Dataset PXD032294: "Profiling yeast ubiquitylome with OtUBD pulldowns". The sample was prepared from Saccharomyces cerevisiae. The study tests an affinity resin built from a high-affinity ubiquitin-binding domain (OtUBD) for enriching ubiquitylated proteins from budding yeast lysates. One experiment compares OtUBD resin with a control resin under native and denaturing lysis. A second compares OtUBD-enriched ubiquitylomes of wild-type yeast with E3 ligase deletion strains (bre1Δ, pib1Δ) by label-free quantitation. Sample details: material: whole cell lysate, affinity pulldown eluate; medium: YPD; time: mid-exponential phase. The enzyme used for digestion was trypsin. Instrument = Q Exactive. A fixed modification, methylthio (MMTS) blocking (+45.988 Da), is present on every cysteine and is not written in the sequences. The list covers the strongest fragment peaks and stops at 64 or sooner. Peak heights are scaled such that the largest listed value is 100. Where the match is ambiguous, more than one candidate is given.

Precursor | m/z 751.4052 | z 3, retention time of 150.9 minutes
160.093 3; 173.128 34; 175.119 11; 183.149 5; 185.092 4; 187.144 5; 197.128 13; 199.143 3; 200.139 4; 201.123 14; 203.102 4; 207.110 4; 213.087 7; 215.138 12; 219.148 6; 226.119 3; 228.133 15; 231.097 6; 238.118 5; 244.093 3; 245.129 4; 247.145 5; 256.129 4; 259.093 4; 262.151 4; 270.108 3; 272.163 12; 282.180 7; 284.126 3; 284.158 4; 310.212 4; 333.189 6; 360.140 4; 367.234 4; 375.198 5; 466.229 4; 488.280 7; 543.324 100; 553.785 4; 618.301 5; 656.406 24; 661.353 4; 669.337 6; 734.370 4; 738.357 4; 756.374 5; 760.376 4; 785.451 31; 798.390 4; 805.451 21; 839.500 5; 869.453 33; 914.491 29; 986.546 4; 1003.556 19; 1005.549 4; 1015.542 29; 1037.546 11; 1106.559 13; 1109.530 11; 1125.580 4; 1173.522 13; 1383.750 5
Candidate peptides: {"SIAM[+15.9949]LSHIPASLTEELPLASR": 0.99}
Mods: oxidation on M4 | Mass error: +2.5 ppm | Matched intensity: 72% | Bond coverage: 13 of 20 | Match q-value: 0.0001
Peak assignments:
160.093 3 = unassigned; 173.128 34 = a2; 175.119 11 = y1; 183.149 5 = unassigned; 185.092 4 = unassigned; 187.144 5 = internal-LT-CO; 197.128 13 = internal-LT-H2O; 199.143 3 = unassigned; 200.139 4 = unassigned; 201.123 14 = b2; 203.102 4 = internal-TE-CO; 207.110 4 = unassigned; 213.087 7 = internal-TE-H2O; 215.138 12 = internal-LT; 219.148 6 = unassigned; 226.119 3 = unassigned; 228.133 15 = unassigned; 231.097 6 = internal-TE; 238.118 5 = internal-PAS-H2O; 244.093 3 = unassigned; 245.129 4 = unassigned; 247.145 5 = unassigned; 256.129 4 = internal-PAS; 259.093 4 = internal-EE; 262.151 4 = y2; 270.108 3 = unassigned; 272.163 12 = b3; 282.180 7 = internal-IPA; 284.126 3 = unassigned; 284.158 4 = unassigned; 310.212 4 = unassigned; 333.189 6 = y3; 360.140 4 = internal-TEE; 367.234 4 = unassigned; 375.198 5 = unassigned; 466.229 4 = unassigned; 488.280 7 = unassigned; 543.324 100 = y5; 553.785 4 = b11-H2O++; 618.301 5 = unassigned; 656.406 24 = y6; 661.353 4 = unassigned; 669.337 6 = unassigned; 734.370 4 = b14++; 738.357 4 = b7-H2O; 756.374 5 = b7; 760.376 4 = unassigned; 785.451 31 = y7; 798.390 4 = unassigned; 805.451 21 = b8-CH4SO; 839.500 5 = unassigned; 869.453 33 = b8; 914.491 29 = y8; 986.546 4 = unassigned; 1003.556 19 = unassigned; 1005.549 4 = unassigned; 1015.542 29 = y9; 1037.546 11 = b10; 1106.559 13 = b11-H2O; 1109.530 11 = unassigned; 1125.580 4 = unassigned; 1173.522 13 = unassigned; 1383.750 5 = y13